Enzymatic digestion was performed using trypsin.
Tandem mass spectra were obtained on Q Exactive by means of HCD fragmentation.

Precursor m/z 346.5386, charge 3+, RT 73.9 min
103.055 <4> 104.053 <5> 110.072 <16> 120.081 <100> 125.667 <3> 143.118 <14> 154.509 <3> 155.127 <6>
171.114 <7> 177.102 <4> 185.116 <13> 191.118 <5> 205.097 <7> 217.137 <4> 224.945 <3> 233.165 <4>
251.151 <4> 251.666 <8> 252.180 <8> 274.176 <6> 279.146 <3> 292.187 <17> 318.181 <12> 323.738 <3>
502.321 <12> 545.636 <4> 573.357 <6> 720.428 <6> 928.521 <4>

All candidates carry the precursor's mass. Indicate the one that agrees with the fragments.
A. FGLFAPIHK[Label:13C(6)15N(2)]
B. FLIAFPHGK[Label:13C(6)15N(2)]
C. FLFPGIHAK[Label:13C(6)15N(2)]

A
b and y ions with a match: 8 for A, 1 for B and 1 for C.

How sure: 0.99
Interpreted peaks:
- imm. H, 110.072
- imm. F, 120.081
- int. GL-28, 143.118
- y1, 155.127
- int. GL, 171.114
- a2, 177.102
- b2, 205.097
- int. IH, 251.151
- y4^2, 251.666
- y2-18, 274.176
- y2, 292.187
- b3, 318.181
- y4, 502.321
- y5, 573.357
- y6, 720.428